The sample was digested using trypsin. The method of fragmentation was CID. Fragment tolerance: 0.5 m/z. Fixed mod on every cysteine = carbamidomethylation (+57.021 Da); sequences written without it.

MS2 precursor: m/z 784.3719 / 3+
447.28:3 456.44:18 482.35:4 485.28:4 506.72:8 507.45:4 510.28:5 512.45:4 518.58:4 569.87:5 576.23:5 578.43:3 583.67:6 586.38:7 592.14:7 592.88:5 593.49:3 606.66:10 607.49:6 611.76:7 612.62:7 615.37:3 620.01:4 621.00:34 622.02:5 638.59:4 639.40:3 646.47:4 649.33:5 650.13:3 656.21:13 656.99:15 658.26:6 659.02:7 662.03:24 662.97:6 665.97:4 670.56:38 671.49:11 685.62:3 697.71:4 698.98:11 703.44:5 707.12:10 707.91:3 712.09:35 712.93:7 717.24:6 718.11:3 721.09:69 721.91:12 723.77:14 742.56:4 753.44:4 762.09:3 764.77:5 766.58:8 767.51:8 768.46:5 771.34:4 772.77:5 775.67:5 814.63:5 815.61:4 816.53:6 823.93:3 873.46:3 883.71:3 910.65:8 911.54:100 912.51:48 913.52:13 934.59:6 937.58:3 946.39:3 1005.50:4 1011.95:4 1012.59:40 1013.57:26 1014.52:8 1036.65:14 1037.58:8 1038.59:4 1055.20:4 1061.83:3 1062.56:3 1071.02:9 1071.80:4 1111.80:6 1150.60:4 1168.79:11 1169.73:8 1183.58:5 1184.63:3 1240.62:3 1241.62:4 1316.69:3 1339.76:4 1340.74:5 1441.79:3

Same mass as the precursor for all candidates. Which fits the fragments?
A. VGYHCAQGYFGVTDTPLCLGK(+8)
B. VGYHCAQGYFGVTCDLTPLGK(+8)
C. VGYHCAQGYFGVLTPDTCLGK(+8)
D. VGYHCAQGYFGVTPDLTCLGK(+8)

Option: D; peptide: VGYHCAQGYFGVTPDLTCLGK(+8). Match counts for b and y ions: 21 for A, 20 for B, 20 for C and 24 for D.

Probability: 99%
Peak identities: y8²⁺ (456.44) | y4 (485.28) | y9²⁺ (506.72) | y5 (586.38) | b11²⁺ (621.00) | b12²⁺ (670.56) | b13-H2O²⁺ (712.09) | b13²⁺ (721.09) | y7 (814.63) | b7 (816.53) | b8 (873.46) | y8 (911.54) | y8+i (912.51) | y9 (1012.59) | y9+i (1013.57) | b9 (1036.65) | b9+i (1037.58) | y11 (1168.79) | y11+i (1169.73) | b10 (1183.58) | b10+i (1184.63) | b11 (1240.62) | b12 (1339.76)